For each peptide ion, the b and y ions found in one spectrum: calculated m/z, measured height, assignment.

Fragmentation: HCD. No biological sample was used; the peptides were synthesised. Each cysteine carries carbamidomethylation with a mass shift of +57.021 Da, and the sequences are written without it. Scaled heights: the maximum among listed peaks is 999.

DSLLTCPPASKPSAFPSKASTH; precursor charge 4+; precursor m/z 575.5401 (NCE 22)
156.077	60	y1
203.066	120	b2
316.150	250	b3
364.190	20	y7++
429.234	140	b4
437.725	20	y8++
504.932	30	y15+++
530.282	50	b5
537.283	549	y16+++
565.285	50	y11++
590.626	589	y17+++
624.309	999	y18+++
629.333	20	y12++
662.003	949	y19+++
699.698	170	y20+++
727.373	40	y7
756.894	70	y15++
805.420	559	y16++
885.436	30	y17++
935.959	20	y18++

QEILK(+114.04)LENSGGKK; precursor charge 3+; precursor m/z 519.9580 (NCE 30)
147.113	170	y1
238.645	50	y5++
258.108	180	b2
275.208	30	y2
295.666	100	y6++
332.229	50	y3
360.188	80	y7++
371.193	90	b3
389.251	260	y4
416.730	270	y8++
476.283	689	y5
484.277	90	b4
537.799	899	y9++
590.326	999	y6
594.341	889	y10++
650.883	529	y11++
706.381	120	b12++
715.404	110	y12++
719.368	769	y7
832.452	549	y8
1074.590	50	y9

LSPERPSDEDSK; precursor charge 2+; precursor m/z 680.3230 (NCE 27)
234.145	874	y2
478.214	250	y4
580.265	999	y10++
623.781	250	y11++
882.432	250	b8
1126.501	624	b10
1159.523	125	y10